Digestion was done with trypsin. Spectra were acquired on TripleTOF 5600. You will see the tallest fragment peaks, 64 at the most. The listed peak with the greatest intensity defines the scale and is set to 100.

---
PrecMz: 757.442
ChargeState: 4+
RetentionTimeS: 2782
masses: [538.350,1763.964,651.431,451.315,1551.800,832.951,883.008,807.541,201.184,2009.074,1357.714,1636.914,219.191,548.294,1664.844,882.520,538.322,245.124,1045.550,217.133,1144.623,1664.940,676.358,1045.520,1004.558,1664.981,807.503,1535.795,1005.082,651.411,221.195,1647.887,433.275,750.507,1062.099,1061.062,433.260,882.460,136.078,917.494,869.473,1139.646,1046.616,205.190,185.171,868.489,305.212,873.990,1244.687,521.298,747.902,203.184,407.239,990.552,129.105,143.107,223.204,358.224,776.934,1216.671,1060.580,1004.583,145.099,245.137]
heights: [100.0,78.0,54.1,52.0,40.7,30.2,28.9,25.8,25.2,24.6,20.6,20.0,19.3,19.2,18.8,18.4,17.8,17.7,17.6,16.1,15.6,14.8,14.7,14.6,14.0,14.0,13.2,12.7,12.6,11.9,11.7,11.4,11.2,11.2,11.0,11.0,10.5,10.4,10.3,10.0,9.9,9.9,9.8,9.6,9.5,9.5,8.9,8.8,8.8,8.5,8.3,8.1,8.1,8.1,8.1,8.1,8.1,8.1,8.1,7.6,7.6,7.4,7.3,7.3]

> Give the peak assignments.
305.212 = intact tag | 407.239 = int(HGLV) | 433.275 = b1 | 451.315 = y1 | 538.350 = y2 | 548.294 = b2 | 651.431 = y3 | 676.358 = b3 | 747.902 = b10++ | 750.507 = y4 | 832.951 = b12++ | 873.990 = b13-NH3++ | 917.494 = b5 | 1004.558 = b15++ | 1045.550 = b6 | 1046.616 = y17-H2O++ | 1144.623 = b7 | 1357.714 = b9 | 1551.800 = b11 | 1647.887 = b12-NH3 | 1763.964 = b13

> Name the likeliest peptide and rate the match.
* [iTRAQ8plex]-QDQIQQVVNHGLVPFLVGVLSK[iTRAQ8plex], 99%